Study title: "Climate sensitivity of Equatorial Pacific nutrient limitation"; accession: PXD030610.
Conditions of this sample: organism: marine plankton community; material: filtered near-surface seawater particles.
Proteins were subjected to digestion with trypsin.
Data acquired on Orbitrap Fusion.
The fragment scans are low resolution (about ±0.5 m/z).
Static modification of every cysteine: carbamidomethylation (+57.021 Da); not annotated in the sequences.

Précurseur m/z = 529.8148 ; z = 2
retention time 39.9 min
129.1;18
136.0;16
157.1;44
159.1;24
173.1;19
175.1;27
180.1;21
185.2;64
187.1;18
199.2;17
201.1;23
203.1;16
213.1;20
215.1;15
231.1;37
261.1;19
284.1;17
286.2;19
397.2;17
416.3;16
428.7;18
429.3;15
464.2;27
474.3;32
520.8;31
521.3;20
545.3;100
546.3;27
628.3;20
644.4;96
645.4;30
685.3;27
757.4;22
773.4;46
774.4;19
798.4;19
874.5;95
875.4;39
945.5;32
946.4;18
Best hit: LATEVASVLR, probability 0.99
PTMs: none | Chemical formula: C46H83N13O15 | Theoretical neutral mass: 1057.6132 Da | Precursor error: +1.8 ppm | Matched intensity: 61% | Backbone bonds with an ion: 7 of 9 | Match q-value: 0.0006 | Order not fixed by the main ion series: S7-L9
Labelled peaks:
  175.1 y1 +R
  474.3 y4 +SVL
  545.3 y5 +A
  644.4 y6 +V
  773.4 y7 +E
  874.5 y8 +T
  945.5 y9 +A
  185.2 b2 +LA
  286.2 b3 +T
  397.2 b4-H2O
  157.1 a2 or y1-H2O
  520.8 parent-H2O^2
  546.3 y5+i
  645.4 y6+i
  774.4 y7+i
  875.4 y8+i
  946.4 y9+i